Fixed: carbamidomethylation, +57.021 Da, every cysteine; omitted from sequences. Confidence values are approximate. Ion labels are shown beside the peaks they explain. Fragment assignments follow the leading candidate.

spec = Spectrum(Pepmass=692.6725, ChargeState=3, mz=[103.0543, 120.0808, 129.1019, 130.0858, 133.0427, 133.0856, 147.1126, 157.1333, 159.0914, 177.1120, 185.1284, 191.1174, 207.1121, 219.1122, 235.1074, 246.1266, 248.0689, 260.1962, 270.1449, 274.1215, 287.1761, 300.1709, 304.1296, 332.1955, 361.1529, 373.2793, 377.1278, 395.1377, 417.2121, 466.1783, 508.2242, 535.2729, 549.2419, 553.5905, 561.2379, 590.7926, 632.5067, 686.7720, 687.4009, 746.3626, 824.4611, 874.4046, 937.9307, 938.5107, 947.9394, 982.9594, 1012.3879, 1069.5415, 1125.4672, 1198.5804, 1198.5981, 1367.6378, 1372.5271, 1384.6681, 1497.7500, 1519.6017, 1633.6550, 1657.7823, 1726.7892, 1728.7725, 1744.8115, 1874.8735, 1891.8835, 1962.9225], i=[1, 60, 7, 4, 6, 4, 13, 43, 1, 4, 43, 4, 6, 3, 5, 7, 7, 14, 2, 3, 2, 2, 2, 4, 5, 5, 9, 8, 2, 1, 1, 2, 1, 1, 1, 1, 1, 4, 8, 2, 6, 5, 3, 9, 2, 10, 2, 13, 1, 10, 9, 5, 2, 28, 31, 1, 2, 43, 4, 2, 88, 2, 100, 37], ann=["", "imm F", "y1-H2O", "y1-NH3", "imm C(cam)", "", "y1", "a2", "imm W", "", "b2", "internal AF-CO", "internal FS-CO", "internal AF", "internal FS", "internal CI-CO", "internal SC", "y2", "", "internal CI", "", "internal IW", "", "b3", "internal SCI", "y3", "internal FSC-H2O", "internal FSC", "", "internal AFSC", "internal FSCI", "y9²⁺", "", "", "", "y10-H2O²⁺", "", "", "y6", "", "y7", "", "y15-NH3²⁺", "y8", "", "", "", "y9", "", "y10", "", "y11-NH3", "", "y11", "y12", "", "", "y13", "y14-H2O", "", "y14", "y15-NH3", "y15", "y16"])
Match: LAFSCIWEMNHNAEILK
Confidence: firm
Calculated mass: 2074.9969 Da
Error: -0.6 ppm
Measured neutral mass: 2074.996 Da
Order not fixed by the main ion series: N12-E14

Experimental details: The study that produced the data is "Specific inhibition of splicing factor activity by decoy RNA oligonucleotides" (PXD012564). Sample origin: Homo sapiens. The sample: strain: HEK293; material: nuclear extract; extract: biotinylated RNA oligonucleotide pull-down. The proteins had been digested by trypsin. Acquisition instrument: Q Exactive. Note that fragments of known charge are reported as if singly charged.